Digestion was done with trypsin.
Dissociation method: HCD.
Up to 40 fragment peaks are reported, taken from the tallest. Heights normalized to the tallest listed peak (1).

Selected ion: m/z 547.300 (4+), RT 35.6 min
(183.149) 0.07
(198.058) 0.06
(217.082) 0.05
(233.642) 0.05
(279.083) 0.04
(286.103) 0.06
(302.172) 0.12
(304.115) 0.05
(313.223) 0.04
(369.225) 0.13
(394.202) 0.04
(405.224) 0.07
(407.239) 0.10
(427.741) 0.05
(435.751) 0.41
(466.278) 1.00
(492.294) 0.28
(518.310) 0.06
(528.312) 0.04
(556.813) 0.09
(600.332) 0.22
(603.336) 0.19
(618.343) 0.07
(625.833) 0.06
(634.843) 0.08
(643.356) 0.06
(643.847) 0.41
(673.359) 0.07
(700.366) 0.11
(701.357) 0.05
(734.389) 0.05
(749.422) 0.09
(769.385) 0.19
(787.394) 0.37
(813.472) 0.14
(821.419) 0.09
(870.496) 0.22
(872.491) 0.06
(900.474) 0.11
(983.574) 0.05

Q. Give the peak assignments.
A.
- 369.225: y3+ +PPR
- 466.278: y4+ +P
- 233.642: y4++
- 603.336: y5+ +H
- 302.172: y5++
- 813.472: y7+ +PI
- 407.239: y7++
- 870.496: y8+ +G
- 435.751: y8++
- 983.574: y9+ +L
- 492.294: y9++
- 556.813: y10++ +Q(+0.98)
- 600.332: y11++ +S
- 643.847: y12++ +S
- 313.223: b3+ +KLA
- 528.312: b5+ +SQ
- 700.366: b7+ +GD
- 787.394: b8+ +S
- 394.202: b8++
- 900.474: b9+ +I
- 634.843: y12-H2O++
- 821.419: y16-NH3++
- 769.385: b8-H2O+
- 217.082: int(SQ(+0.98))
- 286.103: int(SSQ(+0.98)-H2O)
- 304.115: int(SSQ(+0.98))
- 405.224: int(GPIH)

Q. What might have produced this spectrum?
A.
#1 KLASQGDSISSQ(+0.98)LGPIHPPPR, probability 90%
#2 KLASQGDSISSQLGPIHPPPR at M+1, probability 5%

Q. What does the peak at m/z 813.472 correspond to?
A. m/z: 813.472 | Ion: y7+ | Description: the last 7 residues (PIHPPPR), charge 1+

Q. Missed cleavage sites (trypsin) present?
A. Total missed: 1 (after K1).

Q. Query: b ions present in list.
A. b3, b5, b7, b8 and b9.